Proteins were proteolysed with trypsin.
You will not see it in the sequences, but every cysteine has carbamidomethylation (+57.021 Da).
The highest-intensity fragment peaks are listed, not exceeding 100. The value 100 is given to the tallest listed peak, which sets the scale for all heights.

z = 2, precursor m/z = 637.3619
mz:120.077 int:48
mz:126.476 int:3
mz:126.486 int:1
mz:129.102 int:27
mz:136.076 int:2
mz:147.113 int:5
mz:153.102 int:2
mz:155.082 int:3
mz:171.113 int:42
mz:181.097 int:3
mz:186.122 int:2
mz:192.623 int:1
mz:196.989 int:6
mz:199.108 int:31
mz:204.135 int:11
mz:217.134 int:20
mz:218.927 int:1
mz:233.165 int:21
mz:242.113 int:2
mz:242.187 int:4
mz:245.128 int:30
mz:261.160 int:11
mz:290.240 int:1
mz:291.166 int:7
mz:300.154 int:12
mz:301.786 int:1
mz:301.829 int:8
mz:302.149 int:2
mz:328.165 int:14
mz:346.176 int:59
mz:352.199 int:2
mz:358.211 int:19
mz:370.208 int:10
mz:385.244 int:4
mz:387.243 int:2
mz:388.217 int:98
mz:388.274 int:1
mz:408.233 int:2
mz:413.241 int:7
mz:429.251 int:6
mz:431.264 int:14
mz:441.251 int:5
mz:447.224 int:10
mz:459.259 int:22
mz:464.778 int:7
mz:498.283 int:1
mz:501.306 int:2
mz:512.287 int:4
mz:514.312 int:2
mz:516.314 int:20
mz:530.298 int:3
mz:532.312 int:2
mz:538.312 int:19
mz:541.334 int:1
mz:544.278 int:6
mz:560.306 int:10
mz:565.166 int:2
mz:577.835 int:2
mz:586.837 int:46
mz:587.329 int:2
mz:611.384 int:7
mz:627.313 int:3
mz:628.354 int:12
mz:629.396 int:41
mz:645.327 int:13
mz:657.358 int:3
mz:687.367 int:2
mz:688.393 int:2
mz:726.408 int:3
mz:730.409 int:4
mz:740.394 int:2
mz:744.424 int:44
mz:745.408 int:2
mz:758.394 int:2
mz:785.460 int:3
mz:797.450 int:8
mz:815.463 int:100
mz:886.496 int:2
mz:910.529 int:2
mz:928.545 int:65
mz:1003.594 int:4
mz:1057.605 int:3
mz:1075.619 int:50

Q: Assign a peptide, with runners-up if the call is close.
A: TPFLADLKPSGK
Reliability: almost certain, 99%

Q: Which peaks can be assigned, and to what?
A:
m/z 129.102: y1-H2O
m/z 147.113: y1
m/z 171.113: a2
m/z 181.097: b2-H2O
m/z 186.122: y2-H2O
m/z 199.108: b2
m/z 204.135: y2
m/z 217.134: internal PF-CO
m/z 233.165: internal FL-CO
m/z 242.113: internal PSG
m/z 242.187: internal LK
m/z 245.128: internal PF
m/z 261.160: internal FL
m/z 291.166: y3
m/z 300.154: internal LAD
m/z 328.165: b3-H2O
m/z 346.176: b3
m/z 358.211: internal PFL
m/z 370.208: y4-H2O
m/z 388.217: y4
m/z 408.233: y8^2+
m/z 413.241: internal LADL
m/z 429.251: internal PFLA
m/z 431.264: a4
m/z 441.251: b4-H2O
m/z 447.224: internal FLAD
m/z 459.259: b4
m/z 464.778: y9^2+
m/z 512.287: b5-H2O
m/z 516.314: y5
m/z 530.298: b5
m/z 538.312: y10^2+
m/z 544.278: internal PFLAD
m/z 577.835: y11-H2O^2+
m/z 586.837: y11^2+
m/z 611.384: y6-H2O
m/z 627.313: b6-H2O
m/z 628.354: precursor-H2O^2+
m/z 629.396: y6
m/z 645.327: b6
m/z 657.358: internal PFLADL
m/z 726.408: y7-H2O
m/z 740.394: b7-H2O
m/z 744.424: y7
m/z 797.450: y8-H2O
m/z 815.463: y8
m/z 886.496: b8
m/z 910.529: y9-H2O
m/z 928.545: y9
m/z 1057.605: y10-H2O
m/z 1075.619: y10